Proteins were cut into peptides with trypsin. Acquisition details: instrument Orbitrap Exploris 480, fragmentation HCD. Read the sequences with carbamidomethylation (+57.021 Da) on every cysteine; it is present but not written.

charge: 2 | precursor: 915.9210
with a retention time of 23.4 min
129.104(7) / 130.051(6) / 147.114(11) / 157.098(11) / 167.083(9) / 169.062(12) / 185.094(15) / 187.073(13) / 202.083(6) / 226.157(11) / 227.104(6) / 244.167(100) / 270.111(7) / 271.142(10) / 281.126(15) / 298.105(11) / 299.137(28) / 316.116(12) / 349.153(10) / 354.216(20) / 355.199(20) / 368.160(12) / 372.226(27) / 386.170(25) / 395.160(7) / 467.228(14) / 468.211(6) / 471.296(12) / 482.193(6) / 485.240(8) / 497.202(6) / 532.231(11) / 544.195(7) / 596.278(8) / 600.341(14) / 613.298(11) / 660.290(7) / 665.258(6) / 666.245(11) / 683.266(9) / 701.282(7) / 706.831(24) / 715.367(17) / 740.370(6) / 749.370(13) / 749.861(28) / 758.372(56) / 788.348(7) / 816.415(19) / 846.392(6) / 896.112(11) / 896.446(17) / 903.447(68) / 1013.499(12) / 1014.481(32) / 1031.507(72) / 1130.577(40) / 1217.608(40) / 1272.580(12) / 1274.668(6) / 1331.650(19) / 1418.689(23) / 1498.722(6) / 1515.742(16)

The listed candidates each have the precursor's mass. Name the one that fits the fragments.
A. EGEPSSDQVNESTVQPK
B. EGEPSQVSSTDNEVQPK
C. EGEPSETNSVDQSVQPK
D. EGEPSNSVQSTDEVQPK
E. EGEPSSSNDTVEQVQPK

Answer: D (EGEPSNSVQSTDEVQPK). Count of matched b and y ions: 10 for A, 11 for B, 10 for C, 18 for D and 10 for E.

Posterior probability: 99%
Peak identities: y1 at 147.114, y2 at 244.167, y3 at 372.226, y4 at 471.296, y5 at 600.341, y6 at 715.367, y7 at 816.415, y8 at 903.447, y9 at 1031.507, y10 at 1130.577, y11 at 1217.608, y12 at 1331.650, y13 at 1418.689, y14 at 1515.742, y14²⁺ at 758.372, b2 at 187.073, b3 at 316.116, b7 at 701.282, y1-H2O at 129.104, y2-H2O at 226.157, y3-H2O at 354.216, y3-NH3 at 355.199, y9-H2O at 1013.499, y9-NH3 at 1014.481, y14-NH3 at 1498.722, y14-H2O²⁺ at 749.370, y14-NH3²⁺ at 749.861, b2-H2O at 169.062, b3-H2O at 298.105, b4-H2O at 395.160, b5-H2O at 482.193, b7-H2O at 683.266, int PS-CO at 157.098, int PS-H2O at 167.083, int PS at 185.094, int SN at 202.083, int EP at 227.104, int PSN-H2O at 281.126, int PSN at 299.137, int PSNS at 386.170, int PSNSV at 485.240, int PSNSVQ at 613.298